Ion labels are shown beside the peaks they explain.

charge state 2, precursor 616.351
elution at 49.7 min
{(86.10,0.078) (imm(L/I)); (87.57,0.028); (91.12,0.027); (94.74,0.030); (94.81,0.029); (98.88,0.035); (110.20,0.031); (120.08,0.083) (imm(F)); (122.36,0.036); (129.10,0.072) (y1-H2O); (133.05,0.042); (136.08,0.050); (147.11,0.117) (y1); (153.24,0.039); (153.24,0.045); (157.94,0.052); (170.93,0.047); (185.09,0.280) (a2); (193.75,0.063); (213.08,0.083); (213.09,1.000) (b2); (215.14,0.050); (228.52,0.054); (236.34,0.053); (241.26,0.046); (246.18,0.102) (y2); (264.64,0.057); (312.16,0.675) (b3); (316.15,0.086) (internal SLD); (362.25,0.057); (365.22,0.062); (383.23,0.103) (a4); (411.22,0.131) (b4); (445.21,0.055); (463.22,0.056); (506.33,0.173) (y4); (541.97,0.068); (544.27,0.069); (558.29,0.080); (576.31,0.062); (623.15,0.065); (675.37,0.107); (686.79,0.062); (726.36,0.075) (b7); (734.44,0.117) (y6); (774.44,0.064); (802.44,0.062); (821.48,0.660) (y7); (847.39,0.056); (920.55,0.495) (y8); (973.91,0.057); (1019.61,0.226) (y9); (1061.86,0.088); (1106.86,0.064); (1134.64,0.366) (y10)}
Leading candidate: PDVVSLDFLVK
Estimated probability: 0.99
Also possible: none
Modified residues: none; Formula: C58H94N12O17; Theoretical neutral mass: 1230.6860 Da; Intensity explained: 70%; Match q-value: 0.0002; Precursor neutral mass: 1230.687 Da; Residues the ladder does not order: L6-D7, F8-L9

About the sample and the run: Taxonomy: Prevotella intermedia ATCC 25611 = DSM 20706. Sample conditions: strain: ATCC 25611. Proteins were cut into peptides with trypsin. Acquisition was done on Orbitrap Fusion Lumos.